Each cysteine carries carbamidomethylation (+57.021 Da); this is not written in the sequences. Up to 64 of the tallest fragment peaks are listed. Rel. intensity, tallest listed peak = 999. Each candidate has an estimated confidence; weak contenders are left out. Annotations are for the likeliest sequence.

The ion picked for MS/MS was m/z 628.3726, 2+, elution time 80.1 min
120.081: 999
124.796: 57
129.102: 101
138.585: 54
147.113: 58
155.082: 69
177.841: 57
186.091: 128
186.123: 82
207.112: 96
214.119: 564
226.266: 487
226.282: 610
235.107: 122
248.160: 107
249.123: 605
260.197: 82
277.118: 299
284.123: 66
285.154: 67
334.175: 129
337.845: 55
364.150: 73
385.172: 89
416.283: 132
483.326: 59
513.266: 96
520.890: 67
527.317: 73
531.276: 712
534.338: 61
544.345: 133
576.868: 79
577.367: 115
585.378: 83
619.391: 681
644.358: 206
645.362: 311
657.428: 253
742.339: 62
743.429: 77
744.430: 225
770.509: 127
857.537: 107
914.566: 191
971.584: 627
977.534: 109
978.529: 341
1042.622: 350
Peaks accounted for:
129.102,y1-H2O+
147.113,y1+
186.123,a3+
214.119,b3+
260.197,y2+
285.154,b4+
416.283,y4+
527.317,y5-NH3+
544.345,y5+
657.428,y6+
770.509,y7+
857.537,y8+
914.566,y9+
971.584,y10+
978.529,b12-H2O+
1042.622,y11+
Best candidate: GGVAGGSILQGVLK
Match confidence: almost certain
Mods: none; Molecular formula: C55H98N16O17; Calculated mass: 1254.7296 Da; Share of listed intensity explained: 32%; Cleavages seen: 10 of 13; Organism: Chlamydomonas reinhardtii; Order taken from the database: G1-V3, G11-V12

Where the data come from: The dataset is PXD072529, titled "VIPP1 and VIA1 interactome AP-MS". Species listed for the study: Synechocystis sp. PCC 6803 and Chlamydomonas reinhardtii. The sample: extract: co-immunoprecipitation eluate, in-gel trypsin digest. Proteins were proteolysed with trypsin. Fragmentation type: HCD.